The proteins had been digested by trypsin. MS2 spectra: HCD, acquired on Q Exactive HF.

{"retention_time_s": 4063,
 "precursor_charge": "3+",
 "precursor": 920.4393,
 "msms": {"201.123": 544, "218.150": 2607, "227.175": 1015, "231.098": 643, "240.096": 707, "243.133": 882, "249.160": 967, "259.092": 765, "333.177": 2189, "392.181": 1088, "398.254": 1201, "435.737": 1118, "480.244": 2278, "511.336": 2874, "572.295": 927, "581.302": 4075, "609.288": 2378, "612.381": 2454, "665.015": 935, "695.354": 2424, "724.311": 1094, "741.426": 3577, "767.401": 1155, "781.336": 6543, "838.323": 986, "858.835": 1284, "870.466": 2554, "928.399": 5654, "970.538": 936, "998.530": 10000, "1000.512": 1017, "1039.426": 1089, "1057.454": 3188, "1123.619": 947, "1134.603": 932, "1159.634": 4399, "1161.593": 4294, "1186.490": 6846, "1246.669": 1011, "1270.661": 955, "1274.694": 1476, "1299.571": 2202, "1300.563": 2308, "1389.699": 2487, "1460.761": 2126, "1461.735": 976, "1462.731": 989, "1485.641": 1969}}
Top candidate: RQILTEEQYLDALEEFGDEFDAK (near certain)
Mods: none
Formula: C122H183N29O44
Calculated mass: 2758.2974 Da
Mass error: -0.5 ppm
Explained intensity: 84%
Bonds covered: 19 of 22
Observed mass: 2758.296 Da
Residues whose order the peaks leave open: R1-I3, A22-K23
Ion assignments:
y2 218.150
y3 333.177
y4 480.244
y5 609.288
y6 724.311
y7 781.336
y8 928.399
y9 1057.454
y10 1186.490
y11 1299.571
y13 1485.641
b3 398.254
b4 511.336
b5 612.381
b6 741.426
b7 870.466
b7²⁺ 435.737
b8 998.530
b9 1161.593
b9²⁺ 581.302
b10 1274.694
b11 1389.699
b11²⁺ 695.354
b12 1460.761
y2-NH3 201.123
y9-H2O 1039.426
b9-H2O²⁺ 572.295
a8 970.538
internal-IL 227.175
internal-TE 231.098
internal-LE 243.133
internal-EE 259.092
internal-YLD 392.181
y11 M+1 1300.563